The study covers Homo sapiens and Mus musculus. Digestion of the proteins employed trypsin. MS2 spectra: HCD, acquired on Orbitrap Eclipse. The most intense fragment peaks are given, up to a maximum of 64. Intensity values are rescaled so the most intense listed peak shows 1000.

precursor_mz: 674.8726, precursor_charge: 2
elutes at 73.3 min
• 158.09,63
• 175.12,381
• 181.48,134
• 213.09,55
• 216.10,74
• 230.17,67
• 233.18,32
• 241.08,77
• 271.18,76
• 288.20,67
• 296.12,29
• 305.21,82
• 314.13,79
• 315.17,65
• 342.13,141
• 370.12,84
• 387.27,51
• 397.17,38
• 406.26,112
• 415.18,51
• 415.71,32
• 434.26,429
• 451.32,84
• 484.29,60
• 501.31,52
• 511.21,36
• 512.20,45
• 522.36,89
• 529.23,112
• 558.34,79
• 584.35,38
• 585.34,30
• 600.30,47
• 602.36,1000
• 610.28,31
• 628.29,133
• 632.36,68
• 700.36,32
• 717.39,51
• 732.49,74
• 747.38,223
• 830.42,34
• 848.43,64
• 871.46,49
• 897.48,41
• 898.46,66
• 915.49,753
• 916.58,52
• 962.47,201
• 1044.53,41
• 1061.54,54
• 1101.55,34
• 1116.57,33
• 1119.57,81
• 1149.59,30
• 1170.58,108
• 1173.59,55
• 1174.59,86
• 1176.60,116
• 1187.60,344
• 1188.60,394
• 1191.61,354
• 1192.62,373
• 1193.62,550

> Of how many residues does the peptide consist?
9 residues.

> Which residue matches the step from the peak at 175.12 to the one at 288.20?
A residue mass of 113.08, that of leucine or isoleucine (L/I), matches the observed gap of 113.08.

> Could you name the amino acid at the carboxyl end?
That is arginine (R).

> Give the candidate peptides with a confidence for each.
(tmtpro)-EPTDTNVLR, probability 99%

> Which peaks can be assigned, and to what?
175.12 (y1 +R); 288.20 (y2 +L); 387.27 (y3 +V); 501.31 (y4 +N); 602.36 (y5 +T); 717.39 (y6 +D); 915.49 (y8 +PT); 434.26 (b1 +(tmtpro)-E); 632.36 (b3 +PT); 747.38 (b4 +D); 848.43 (b5 +T); 962.47 (b6 +N); 1061.54 (b7 +V); 158.09 (y1-NH3); 271.18 (y2-NH3); 484.29 (y4-NH3); 584.35 (y5-H2O); 585.34 (y5-NH3); 700.36 (y6-NH3); 897.48 (y8-H2O); 898.46 (y8-NH3); 830.42 (b5-H2O); 406.26 (a1); 216.10 (int TN); 296.12 (int PTD-H2O); 314.13 (int PTD); 315.17 (int TNV); 415.18 (int PTDT); 529.23 (int PTDTN); 628.29 (int PTDTNV); 305.21 (tag ion)

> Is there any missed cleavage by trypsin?
The peptide contains none.